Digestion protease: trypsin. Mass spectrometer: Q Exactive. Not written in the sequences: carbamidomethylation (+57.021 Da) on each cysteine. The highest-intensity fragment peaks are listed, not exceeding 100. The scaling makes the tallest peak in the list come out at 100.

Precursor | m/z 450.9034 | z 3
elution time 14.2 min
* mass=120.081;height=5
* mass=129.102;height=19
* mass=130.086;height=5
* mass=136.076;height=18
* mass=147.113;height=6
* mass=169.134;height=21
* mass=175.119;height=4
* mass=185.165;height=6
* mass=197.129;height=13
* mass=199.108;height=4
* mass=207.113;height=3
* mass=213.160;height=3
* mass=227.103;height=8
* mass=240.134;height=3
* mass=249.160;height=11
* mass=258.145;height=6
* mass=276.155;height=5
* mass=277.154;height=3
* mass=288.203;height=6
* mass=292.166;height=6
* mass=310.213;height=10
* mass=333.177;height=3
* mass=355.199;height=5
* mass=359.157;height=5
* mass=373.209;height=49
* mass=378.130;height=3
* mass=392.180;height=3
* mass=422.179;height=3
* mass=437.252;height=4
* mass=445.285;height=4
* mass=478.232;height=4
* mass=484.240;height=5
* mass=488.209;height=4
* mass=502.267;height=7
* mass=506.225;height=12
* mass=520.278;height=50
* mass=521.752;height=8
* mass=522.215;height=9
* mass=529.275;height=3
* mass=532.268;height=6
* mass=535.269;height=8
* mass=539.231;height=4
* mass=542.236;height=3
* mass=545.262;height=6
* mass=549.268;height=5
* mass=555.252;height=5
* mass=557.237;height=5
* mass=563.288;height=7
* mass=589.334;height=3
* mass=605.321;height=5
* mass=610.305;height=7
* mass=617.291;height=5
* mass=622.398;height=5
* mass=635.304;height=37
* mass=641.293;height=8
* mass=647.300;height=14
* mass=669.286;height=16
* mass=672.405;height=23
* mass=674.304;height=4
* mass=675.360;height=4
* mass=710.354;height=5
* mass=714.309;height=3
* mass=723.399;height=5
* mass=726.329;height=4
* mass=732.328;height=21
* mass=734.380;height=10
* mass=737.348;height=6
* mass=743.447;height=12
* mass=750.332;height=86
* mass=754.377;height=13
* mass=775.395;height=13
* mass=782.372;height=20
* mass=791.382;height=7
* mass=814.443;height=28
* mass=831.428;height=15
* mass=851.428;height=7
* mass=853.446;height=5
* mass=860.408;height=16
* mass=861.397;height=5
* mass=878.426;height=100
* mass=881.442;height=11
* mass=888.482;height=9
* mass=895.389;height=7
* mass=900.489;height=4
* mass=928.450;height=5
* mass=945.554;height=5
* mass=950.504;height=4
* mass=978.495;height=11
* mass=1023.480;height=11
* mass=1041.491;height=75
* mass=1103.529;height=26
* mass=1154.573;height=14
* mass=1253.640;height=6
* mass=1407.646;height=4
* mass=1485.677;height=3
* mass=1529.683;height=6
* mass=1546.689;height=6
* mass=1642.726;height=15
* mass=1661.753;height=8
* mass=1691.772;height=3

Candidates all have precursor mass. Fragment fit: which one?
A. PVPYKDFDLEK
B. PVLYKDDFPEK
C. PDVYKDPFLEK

B (PVLYKDDFPEK).

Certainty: 0.99
Fragment annotation: 120.08 imm(F), 129.10 y1-18, 130.09 y1-17, 136.08 imm(Y), 147.11 y1, 169.13 a2, 185.17 int(VL-28), 197.13 b2, 199.11 int(PE-28), 213.16 int(VL), 227.10 int(PE), 249.16 int(LY-28), 258.15 y2-18, 276.16 y2, 277.15 int(LY), 292.17 int(YK), 310.21 b3, 355.20 y3-18, 359.16 int(KDD), 373.21 y3, 378.13 int(DDF), 502.27 y4-18, 506.23 int(KDDF), 520.28 y4, 529.28 b9-18^2+, 617.29 y5-18, 635.30 y5, 732.33 y6-18, 750.33 y6, 831.43 b7, 860.41 y7-18, 861.40 y7-17, 878.43 y7, 950.50 a8, 978.50 b8, 1023.48 y8-18, 1041.49 y8, 1154.57 y9, 1253.64 y10